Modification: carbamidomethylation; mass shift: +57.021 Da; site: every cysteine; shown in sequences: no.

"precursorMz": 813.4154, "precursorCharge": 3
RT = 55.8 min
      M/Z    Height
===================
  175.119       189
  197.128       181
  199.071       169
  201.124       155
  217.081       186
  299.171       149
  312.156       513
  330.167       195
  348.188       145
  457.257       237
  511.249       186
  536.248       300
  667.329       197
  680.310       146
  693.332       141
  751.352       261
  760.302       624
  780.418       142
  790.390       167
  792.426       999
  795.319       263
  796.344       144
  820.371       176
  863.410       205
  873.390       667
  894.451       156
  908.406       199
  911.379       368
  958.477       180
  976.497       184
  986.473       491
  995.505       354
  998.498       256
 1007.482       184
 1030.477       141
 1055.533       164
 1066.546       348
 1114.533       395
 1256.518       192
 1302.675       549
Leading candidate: RQCAEDLLQFSANIPALYNSK
Assignment confidence: 90%
Runners-up: none close
Chemical formula: C106H168N30O34S | Error: +7.5 ppm | Explained intensity: 35% | Bonds covered: 7 of 20 | Protein: Ribosomal protein S6 kinase delta-1 (RPS6KC1, Q96S38) | Protein positions: 99-119 | Species: Homo sapiens | Stretches of unproven order: R1-D6, F10-I14, P15-L17, N19-K21
Peak annotations:
ion	m/z
y3	348.188
y4	511.249
y7	792.426
b6	760.302
b7	873.390
b8	986.473
b9	1114.533
a8	958.477
ANI internal	299.171

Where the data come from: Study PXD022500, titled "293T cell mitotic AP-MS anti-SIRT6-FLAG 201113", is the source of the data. Sample source (organism): Homo sapiens. Sample conditions: strain: HEK293T; material: cells; treatment: paclitaxel (mitotic arrest); time: mitosis; medium: DMEM with 10% fetal bovine serum; extract: anti-FLAG immunoprecipitation, in-gel digest. The proteins were cleaved with trypsin. Acquisition details: instrument Q Exactive HF, fragmentation HCD.